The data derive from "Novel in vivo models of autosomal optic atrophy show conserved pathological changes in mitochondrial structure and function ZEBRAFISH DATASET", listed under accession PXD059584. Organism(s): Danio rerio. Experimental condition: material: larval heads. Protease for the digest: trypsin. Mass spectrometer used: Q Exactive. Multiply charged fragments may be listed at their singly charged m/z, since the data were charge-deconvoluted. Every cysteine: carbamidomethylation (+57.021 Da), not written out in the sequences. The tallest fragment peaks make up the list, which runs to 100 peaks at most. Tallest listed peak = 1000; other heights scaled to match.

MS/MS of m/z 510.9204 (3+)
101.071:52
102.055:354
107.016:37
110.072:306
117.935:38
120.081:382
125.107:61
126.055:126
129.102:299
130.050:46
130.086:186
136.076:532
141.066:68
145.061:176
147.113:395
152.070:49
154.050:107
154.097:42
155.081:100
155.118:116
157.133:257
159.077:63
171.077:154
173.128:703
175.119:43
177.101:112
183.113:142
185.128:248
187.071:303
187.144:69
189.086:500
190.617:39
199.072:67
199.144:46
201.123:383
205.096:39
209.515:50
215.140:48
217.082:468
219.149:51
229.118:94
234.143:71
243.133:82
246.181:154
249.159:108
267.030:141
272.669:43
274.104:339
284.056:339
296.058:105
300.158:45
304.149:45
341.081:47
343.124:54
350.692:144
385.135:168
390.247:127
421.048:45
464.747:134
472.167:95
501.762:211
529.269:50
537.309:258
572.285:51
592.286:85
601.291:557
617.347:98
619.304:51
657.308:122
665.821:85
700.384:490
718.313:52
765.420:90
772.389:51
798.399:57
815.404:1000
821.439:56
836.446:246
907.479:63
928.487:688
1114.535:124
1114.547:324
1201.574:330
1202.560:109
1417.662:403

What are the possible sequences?
LSESGELDYFRSK (99%)

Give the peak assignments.
815.40 y6 | 173.13 a2 | 928.49 y7 | 601.29 y10(2+) | 136.08 imm. Y | 189.09 internal SE-CO | 700.38 y5 | 217.08 internal SE | 1417.66 y12 | 147.11 y1 | 201.12 b2 | 120.08 imm. F | 102.06 imm. E | 274.10 internal ESG | 1201.57 y10 | 1114.55 y9 | 187.07 internal GE | 129.10 y1-H2O | 537.31 y4 | 130.09 y1-NH3 | 145.06 internal SG | 350.69 y5(2+) | 183.11 b2-H2O | 464.75 y7(2+) | 390.25 y3 | 657.31 y11-NH3(2+) | 229.12 internal LD | 592.29 y10-H2O(2+) | 665.82 y11(2+) | 243.13 internal EL | 234.14 y2 | 199.07 internal SE-H2O | 159.08 internal GE-CO | 529.27 y8(2+) | 215.14 internal EL-CO

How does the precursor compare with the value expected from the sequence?
The theoretical value, m/z 510.9193, yields a relative error of +2.1 ppm.

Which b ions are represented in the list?
b2.

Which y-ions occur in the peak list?
y1, y2, y3, y4, y5, y6, y7, y8, y9, y10, y11 and y12.